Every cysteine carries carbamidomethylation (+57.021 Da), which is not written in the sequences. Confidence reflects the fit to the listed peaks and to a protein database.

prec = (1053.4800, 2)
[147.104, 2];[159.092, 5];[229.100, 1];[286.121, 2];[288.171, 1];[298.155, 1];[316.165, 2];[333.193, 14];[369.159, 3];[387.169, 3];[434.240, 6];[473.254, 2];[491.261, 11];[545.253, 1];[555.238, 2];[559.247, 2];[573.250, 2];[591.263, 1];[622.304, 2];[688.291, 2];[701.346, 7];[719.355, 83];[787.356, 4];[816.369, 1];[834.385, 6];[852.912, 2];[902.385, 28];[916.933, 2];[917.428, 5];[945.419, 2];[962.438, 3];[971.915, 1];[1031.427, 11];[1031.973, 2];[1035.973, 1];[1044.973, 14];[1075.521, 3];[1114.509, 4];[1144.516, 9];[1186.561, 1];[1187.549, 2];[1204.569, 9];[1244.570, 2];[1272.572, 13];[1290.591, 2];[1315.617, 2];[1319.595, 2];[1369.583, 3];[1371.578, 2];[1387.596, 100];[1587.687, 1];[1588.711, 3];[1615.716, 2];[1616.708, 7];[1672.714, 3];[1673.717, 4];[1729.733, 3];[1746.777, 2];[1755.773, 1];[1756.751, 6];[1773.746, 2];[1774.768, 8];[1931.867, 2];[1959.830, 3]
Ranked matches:
1) SGEEREVDEIQDPMGTWK - 99%
Formula: C88H136N24O34S | Calculated mass: 2104.9371 Da | Matched intensity: 86% | Bond coverage: 14 of 17 | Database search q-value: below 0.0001 | Source protein: 5-oxoprolinase (SMACR_03136, A0A8S8ZXX1) | Location: 1333-1350 | Species: Sordaria macrospora | Measured neutral mass: 2104.945 Da
Annotated peaks: 1387.596 (b12), 719.355 (y6), 902.385 (b8), 1044.973 (prec-NH3²⁺), 333.193 (y2), 1272.572 (b11), 491.261 (y4), 1031.427 (b9), 1204.569 (y10), 1144.516 (b10), 701.346 (y6-H2O), 834.385 (y7), 1756.751 (b16-NH3), 434.240 (y3), 159.092 (immonium W), 1673.717 (b15 M+1), 787.356 (b7), 387.169 (internal PMGT), 1672.714 (b15), 1959.830 (b17), 962.438 (y8), 1075.521 (y9), 1369.583 (b12-H2O), 688.291 (b6), 622.304 (y5), 1244.570 (a11), 1319.595 (y11), 945.419 (y8-NH3), 473.254 (y4-H2O), 573.250 (internal PMGTW), 559.247 (b5), 916.933 (y15²⁺), 286.121 (internal PMG), 316.165 (y2-NH3), 1773.746 (b16), 1187.549 (y10-NH3), 971.915 (b17-NH3²⁺), 816.369 (y7-H2O), 229.100 (internal PM), 1186.561 (y10-H2O)

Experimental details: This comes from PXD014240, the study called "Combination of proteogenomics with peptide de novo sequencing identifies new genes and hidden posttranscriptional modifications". The specimen is from Sordaria macrospora. Experimental condition: strain: R19027 (wild type); genotype: wild type; genome: PRJNA391581; material: mycelium; time: 7 days; medium: BMM liquid medium; method: trypsin digestion, pH 8. The protease used was trypsin.